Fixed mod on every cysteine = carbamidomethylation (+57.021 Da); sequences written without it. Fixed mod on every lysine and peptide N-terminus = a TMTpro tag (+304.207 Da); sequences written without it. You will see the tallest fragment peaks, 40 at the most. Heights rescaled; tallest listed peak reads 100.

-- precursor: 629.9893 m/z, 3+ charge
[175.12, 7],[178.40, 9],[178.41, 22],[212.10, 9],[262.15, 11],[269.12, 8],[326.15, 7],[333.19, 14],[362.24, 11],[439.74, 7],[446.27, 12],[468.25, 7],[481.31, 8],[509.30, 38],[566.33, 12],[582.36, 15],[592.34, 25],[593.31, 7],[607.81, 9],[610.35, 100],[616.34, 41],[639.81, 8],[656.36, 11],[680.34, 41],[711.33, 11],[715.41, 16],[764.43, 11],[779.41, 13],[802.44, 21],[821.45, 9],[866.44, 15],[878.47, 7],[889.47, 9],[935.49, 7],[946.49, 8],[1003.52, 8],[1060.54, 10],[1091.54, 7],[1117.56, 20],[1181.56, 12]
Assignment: GFTPGGGGSSVSM[+15.9949]IASR (confidence 99%)
Formula: C73[13C]7H131N21[15N]2O27S; Precursor mass error: -1.1 ppm; Cleavages seen: 16 of 16; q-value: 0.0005; From protein: Nuclear autoantigenic sperm protein (NASP, P49321); Protein positions: 681-697; Measured neutral mass: 1886.946 Da; Cleavage: one end was not made by the enzyme; Order not shown by the fragments: none
Assigned peaks:
| m/z | ion |
|---|---|
| 610.35 | b3 |
| 680.34 | y6 |
| 616.34 | y6-CH4SO |
| 509.30 | b2 |
| 592.34 | b3-H2O |
| 802.44 | y8-CH4SO |
| 1117.56 | y13-CH4SO |
| 715.41 | y7-CH4SO |
| 582.36 | a3 |
| 866.44 | y8 |
| 333.19 | y3 |
| 779.41 | y7 |
| 1181.56 | y13 |
| 446.27 | y4 |
| 362.24 | b1 |
| 764.43 | b5 |
| 262.15 | y2 |
| 1060.54 | y12-CH4SO |
| 212.10 | int(PGG) |
| 889.47 | y9-CH4SO |
| 821.45 | b6 |
| 607.81 | y14-CH4SO++ |
| 269.12 | int(PGGG) |
| 481.31 | a2 |
| 946.49 | y10-CH4SO |
| 639.81 | y14++ |
| 1003.52 | y11-CH4SO |
| 593.31 | y5 |
| 326.15 | int(PGGGG) |
| 878.47 | b7 |
| 935.49 | b8 |
| 1091.54 | b10-H2O |
| 175.12 | y1 |

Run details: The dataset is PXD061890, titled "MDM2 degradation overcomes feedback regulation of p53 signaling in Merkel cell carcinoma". The origin of the sample is Homo sapiens. Proteins were subjected to digestion with trypsin. Recorded with HCD fragmentation (instrument: Orbitrap Fusion Lumos).